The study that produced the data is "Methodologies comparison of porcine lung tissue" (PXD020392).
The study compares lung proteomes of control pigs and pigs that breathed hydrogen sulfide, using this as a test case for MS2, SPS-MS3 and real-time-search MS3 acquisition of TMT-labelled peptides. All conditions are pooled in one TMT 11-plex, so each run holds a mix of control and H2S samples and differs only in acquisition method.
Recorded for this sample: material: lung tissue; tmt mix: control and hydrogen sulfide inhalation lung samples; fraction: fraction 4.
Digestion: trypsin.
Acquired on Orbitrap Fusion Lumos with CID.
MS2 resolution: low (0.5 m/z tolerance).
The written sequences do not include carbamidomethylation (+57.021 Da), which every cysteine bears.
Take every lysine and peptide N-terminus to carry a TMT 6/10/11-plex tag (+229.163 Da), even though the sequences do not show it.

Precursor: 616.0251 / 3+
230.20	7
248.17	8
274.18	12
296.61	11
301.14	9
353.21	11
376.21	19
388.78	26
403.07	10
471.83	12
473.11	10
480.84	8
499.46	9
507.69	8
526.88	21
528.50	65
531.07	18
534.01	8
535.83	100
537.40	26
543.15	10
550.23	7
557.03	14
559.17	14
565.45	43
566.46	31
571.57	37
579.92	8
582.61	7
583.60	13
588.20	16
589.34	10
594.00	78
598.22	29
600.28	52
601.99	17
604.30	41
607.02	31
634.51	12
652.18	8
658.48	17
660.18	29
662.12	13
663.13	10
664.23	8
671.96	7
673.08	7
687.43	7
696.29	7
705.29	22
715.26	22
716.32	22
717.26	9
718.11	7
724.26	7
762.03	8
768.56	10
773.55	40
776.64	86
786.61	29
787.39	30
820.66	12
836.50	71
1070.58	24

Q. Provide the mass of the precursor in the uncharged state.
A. Neutral mass = 3 × (m/z − 1.00728) = 1845.053 Da.

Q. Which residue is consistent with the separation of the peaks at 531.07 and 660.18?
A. That is a gap of 129.11, so it matches glutamate (E) (residue mass 129.04).

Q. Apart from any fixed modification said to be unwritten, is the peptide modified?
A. No, none.

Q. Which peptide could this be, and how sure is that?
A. APPPIAPSLLEQEVR, probability 99%

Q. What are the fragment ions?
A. 274.18 [y2] | 403.07 [y3] | 531.07 [y4] | 660.18 [y5] | 1070.58 [y9] | 535.83 [y9++] | 571.57 [y10++] | 301.14 [b1] | 705.29 [b5] | 776.64 [b6] | 480.84 [b8++] | 537.40 [b9++] | 594.00 [b10++] | 658.48 [b11++] | 787.39 [b13++] | 836.50 [b14++] | 526.88 [y9-H2O++] | 687.43 [b5-H2O] | 471.83 [b8-H2O++] | 528.50 [b9-H2O++] | 773.55 [y14++ or y6]

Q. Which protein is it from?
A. MISP family member 3 (MISP3, F1SD56), residues 377 to 391; it is shared, with other genes numbering 1.

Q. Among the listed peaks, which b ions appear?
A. b1, b5, b6, b8, b9, b10, b11, b13 and b14.

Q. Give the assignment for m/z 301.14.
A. That's b1 at m/z 301.14, in other words the first residue (A), charge 1+.